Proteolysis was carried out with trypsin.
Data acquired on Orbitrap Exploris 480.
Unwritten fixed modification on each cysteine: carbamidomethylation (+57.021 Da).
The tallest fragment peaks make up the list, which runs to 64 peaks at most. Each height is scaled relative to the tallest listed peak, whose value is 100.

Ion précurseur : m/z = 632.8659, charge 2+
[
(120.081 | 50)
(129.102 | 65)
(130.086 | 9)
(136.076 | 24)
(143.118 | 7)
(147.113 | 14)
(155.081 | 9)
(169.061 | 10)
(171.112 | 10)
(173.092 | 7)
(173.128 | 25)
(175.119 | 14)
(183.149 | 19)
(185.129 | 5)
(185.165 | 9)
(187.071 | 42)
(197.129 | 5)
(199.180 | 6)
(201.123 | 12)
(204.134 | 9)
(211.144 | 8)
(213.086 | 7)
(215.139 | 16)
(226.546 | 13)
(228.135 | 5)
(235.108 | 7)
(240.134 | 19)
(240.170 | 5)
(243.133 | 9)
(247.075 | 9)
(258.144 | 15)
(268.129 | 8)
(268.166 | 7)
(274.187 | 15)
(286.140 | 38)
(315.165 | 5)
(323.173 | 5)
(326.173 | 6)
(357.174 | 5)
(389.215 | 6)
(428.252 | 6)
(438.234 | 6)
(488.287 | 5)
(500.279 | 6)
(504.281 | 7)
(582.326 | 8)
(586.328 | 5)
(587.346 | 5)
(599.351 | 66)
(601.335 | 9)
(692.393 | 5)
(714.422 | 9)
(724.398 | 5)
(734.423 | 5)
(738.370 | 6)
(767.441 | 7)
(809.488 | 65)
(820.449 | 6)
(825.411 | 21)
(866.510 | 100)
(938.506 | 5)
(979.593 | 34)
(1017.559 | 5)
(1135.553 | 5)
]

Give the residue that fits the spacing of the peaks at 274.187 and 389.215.
The two peaks differ by 115.028; this matches aspartate (D), residue mass 115.027.

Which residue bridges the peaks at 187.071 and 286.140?
Gap 99.069: valine (V), residue mass 99.068.

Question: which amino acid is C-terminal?
Valine (V)

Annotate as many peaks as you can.
274.187	y2 +RV
389.215	y3 +D
599.351	y5 +PI
809.488	y7 +PI
866.510	y8 +G
979.593	y9 +L
187.071	b2 +EG
286.140	b3 +V
582.326	y5-NH3
169.061	b2-H2O
268.129	b3-H2O
438.234	b5-H2O
258.144	a3
143.118	int(LG-CO)
155.081	int(GP)
171.112	int(LG)
183.149	int(PI-CO)
211.144	int(PI)
268.166	int(LGP)
326.173	int(PID)

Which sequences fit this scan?
EGVLGPIPIDRV
Estimated confidence: high, 99%

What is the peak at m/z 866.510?
The ion at m/z 866.510 is y8, corresponding to the last 8 residues (GPIPIDRV), charge 1+.

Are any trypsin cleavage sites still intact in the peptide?
Missed after R11; count 1.

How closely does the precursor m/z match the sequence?
The error is -1.1 ppm, given a calculated m/z of 632.8666.

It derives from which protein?
Probable glycine dehydrogenase (decarboxylating) subunit 1 (gcvPA, H9UCE7), residues 403 to 414.